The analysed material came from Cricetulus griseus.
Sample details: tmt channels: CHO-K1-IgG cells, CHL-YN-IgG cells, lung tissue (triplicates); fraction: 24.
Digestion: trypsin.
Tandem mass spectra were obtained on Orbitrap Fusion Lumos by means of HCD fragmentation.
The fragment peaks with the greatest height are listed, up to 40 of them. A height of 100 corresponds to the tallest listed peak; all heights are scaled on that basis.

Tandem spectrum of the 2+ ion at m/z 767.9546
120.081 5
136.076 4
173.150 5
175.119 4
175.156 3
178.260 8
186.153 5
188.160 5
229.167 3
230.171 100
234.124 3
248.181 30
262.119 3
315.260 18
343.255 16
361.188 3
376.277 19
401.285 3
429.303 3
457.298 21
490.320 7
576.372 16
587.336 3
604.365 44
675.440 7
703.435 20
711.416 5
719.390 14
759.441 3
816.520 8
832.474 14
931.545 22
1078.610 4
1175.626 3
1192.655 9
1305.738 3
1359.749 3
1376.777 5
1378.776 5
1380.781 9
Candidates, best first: {"(tmt)-INFVIDNNK(tmt)": "secure"}
PTMs: a TMT 6/10/11-plex tag on the N-terminus and a TMT 6/10/11-plex tag on K9 | Formula: C64[13C]8H117N15[15N]2O19 | Calculated monoisotopic mass: 1533.8921 Da | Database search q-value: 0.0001 | Measured neutral mass: 1533.895 Da | Order not shown by the fragments: none
Peak assignments: imm(F) at 120.081, cleaved tag at 230.171, int NF-CO at 234.124, int NF at 262.119, a1 at 315.260, b1 at 343.255, int NFV at 361.188, y1 at 376.277, a2 at 429.303, b2 at 457.298, y2 at 490.320, a3 at 576.372, b3-NH3 at 587.336, b3 at 604.365, a4 at 675.440, b4 at 703.435, y4 at 719.390, prec-NH3²⁺ at 759.441, b5 at 816.520, y5 at 832.474, b6 at 931.545, y7 at 1078.610, y8-NH3 at 1175.626, y8 at 1192.655